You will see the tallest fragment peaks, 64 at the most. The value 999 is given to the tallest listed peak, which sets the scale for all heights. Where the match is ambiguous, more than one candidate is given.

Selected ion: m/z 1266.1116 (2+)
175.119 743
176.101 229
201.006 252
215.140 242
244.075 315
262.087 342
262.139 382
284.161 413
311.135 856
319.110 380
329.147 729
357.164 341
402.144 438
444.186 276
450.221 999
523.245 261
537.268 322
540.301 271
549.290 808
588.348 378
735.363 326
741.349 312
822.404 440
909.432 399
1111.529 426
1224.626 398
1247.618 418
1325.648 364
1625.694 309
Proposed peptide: SAC(+57.02)TLSTDGLTVTLTTSSWVSTDK - fairly confident, 90%
Mods: carbamidomethylation on C3
Mass error: -0.9 ppm
Share of listed intensity explained: 51%
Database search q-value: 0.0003
Neutral mass: 2530.209 Da
Order not fixed by the main ion series: S1-C3, T4-V12, S21-T22, D23-K24
Peak assignments:
mz,ion
450.221,y4+
549.290,y5+
822.404,y7+
402.144,b4-H2O+
1111.529,y10+
909.432,y8+
1224.626,y11+
262.139,y2+
319.110,b3+
1325.648,y12+
262.087,int. C(+57.02)T
735.363,y6+
244.075,int. C(+57.02)T-H2O
215.140,int. TL

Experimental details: Sample organism: Chlamydomonas reinhardtii. Isolated cilia lysed in Tris/SDS buffer with sonication, 60 µg protein digested with trypsin and desalted; nano-LC on a 50 cm C18 column, Q Exactive HF, in-source collision-induced dissociation MS/MS for N-glycopeptide identification. Sample conditions: strain: M32; genotype: wild type; material: isolated cilia. The protease here was trypsin. The fragmentation method was HCD, and the measurements were made on Q Exactive HF.